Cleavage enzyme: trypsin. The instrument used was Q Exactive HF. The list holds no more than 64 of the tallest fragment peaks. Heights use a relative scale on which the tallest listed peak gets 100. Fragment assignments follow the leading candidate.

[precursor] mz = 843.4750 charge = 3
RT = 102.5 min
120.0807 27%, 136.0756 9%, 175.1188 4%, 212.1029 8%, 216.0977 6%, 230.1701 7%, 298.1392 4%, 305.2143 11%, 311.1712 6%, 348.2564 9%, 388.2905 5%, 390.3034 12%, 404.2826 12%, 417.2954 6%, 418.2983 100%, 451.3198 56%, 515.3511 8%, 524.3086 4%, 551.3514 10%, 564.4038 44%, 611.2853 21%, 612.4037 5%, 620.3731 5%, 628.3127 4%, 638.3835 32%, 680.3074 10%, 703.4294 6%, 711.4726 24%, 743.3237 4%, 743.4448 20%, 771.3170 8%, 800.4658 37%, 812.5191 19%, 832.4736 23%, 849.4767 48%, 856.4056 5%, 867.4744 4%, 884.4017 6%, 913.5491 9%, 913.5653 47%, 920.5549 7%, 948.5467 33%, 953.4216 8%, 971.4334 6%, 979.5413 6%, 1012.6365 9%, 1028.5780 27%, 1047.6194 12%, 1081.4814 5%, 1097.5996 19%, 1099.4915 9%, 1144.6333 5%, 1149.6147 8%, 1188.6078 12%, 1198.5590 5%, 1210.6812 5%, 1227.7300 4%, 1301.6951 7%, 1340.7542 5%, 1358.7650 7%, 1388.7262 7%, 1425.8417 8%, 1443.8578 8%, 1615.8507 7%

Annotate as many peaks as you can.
{"y(1)": 451.3198, "y(2)": 564.4038, "y(3)": 711.4726, "y(4)": 812.5191, "y(5)": 913.5653, "y(6)": 1012.6365, "y(8)": 1227.7300, "b(1)": 418.2983, "b(2)": 515.3511, "b(3)": 612.4037, "b(4)": 743.4448, "b(5)": 800.4658, "b(6)": 913.5491, "b(7)": 1028.5780, "b(8)": 1188.6078, "b(9)": 1301.6951, "b(10)": 1388.7262, "b(12)": 1615.8507, "a(1)": 390.3034, "int SQ": 216.0977, "int PPMGLD": 611.2853, "F immonium": 120.0807, "intact tag": 305.2143}

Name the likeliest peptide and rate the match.
[TMTpro]-IPPMGLDC[Carbamidomethyl]LSQVTTFLK[TMTpro], probability 99%

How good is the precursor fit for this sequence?
-0.3 ppm, based on a calculated m/z of 843.4753.

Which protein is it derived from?
HECT and RLD domain containing E3 ubiquitin protein ligase family member 1 (Herc1, A0A0G2JTT6), residues 214 to 230.